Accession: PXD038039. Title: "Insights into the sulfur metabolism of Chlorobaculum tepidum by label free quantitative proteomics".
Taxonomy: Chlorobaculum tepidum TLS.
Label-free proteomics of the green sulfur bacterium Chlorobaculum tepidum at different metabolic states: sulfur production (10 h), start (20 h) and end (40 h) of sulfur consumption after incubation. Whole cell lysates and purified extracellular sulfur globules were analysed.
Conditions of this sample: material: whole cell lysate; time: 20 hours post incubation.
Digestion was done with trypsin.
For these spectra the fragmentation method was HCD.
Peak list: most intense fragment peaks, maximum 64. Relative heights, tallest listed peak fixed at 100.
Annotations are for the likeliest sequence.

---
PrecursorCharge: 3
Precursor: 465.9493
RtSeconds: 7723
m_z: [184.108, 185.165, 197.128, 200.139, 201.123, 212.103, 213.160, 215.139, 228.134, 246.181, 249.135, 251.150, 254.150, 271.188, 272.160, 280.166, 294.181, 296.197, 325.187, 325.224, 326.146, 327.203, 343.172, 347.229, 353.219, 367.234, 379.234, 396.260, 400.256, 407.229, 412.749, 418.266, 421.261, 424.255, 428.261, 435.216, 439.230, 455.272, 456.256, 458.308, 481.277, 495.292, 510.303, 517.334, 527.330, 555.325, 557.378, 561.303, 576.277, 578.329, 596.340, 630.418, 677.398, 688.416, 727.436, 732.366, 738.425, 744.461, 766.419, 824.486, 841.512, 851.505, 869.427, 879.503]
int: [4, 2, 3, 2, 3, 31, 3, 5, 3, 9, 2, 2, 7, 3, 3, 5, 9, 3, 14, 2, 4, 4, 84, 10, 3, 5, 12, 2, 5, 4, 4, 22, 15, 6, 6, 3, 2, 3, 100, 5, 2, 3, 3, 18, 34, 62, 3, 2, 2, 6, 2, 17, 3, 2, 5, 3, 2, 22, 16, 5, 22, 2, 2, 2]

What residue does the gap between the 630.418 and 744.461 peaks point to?
Measured gap 114.043 versus residue mass 114.043: a match to asparagine (N).

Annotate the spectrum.
y2 at 246.181; y3 at 347.229; y4 at 418.266; y5 at 517.334; y6 at 630.418; y7 at 744.461; y8 at 841.512; y8(2+) at 421.261; b3 at 343.172; b4 at 456.256; b5 at 555.325; b7 at 766.419; b8 at 879.503; y4-H2O at 400.256; y4-NH3(2+) at 201.123; y7-NH3 at 727.436; y8-NH3 at 824.486; y8-NH3(2+) at 412.749; b3-NH3 at 326.146; b4-NH3 at 439.230; b9-NH3(2+) at 481.277; a4 at 428.261; a5 at 527.330; a7 at 738.425; a8 at 851.505; internal PN-CO at 184.108; internal LV-CO at 185.165; internal VP at 197.128; internal NL-CO at 200.139; internal PN at 212.103; internal LV at 213.160; internal NL at 228.134; internal VAT-H2O at 254.150; internal VAT at 272.160; internal PNL at 325.187; internal NLV at 327.203; internal LVPN at 424.255; internal PNLVA at 495.292; internal PNLVAT at 596.340

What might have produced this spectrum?
RADLVPNLVATVK, very high

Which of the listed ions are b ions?
b3, b4, b5, b7 and b8.

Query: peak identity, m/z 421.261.
At m/z 421.261 the ion is y8(2+), which denotes the last 8 residues (PNLVATVK), charge 2+.